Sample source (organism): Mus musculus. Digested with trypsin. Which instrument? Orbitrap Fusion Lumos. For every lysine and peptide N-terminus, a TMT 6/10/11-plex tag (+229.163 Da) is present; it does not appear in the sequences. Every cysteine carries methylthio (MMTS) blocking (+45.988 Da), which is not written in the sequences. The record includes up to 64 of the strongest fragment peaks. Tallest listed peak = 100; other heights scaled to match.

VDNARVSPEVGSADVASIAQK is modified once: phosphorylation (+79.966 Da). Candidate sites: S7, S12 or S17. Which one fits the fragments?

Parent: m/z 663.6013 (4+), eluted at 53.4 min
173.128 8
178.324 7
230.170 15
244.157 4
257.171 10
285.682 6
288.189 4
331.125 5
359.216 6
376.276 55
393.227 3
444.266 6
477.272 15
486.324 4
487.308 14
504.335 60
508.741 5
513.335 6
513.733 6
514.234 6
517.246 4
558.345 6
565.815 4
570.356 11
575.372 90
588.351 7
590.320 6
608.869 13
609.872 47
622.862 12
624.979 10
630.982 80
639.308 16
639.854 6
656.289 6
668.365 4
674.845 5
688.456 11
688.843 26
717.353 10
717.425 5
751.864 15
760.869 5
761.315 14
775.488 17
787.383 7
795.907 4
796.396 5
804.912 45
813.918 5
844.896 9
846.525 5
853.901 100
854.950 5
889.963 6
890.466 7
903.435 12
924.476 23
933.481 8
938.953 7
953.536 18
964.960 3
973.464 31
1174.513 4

b9^2+ at 639.308, b10^2+ at 688.843 and b11^2+ at 717.353 will fit S7 but will not fit S12. The site that agrees with b10^2+ at 688.843, y5 at 775.488 and b14^2+ at 853.901 is S7 and not S17. The modification is located at S7, i.e. VDNARVS(ph)PEVGSADVASIAQK.

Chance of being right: 99%
Identified fragments:
376.28  y1 +K
504.34  y2 +Q
575.37  y3 +A
288.19  y3^2+
688.46  y4 +I
775.49  y5 +S
846.53  y6 +A
444.27  b2 +VD
393.23  b5^2+ +NAR
639.31  b9^2+
688.84  b10^2+ +V
717.35  b11^2+ +G
760.87  b12^2+ +S
853.90  b14^2+ +AD
903.44  b15^2+ +V
938.95  b16^2+ +A
486.32  y2-H2O
487.31  y2-NH3
244.16  y2-NH3^2+
558.35  y3-NH3
953.54  b7-H3PO4
477.27  b7-H3PO4^2+
590.32  b9-H3PO4^2+
639.85  b10-H3PO4^2+
668.37  b11-H3PO4^2+
751.86  b12-H2O^2+
787.38  b13-H2O^2+
804.91  b14-H3PO4^2+
844.90  b14-H2O^2+
889.96  b16-H3PO4^2+
933.48  b17-H3PO4^2+
973.46  b17-H2O^2+
331.13  internal GSAD
230.17  whole tag
890.47  b16-H3PO4^2+ isotope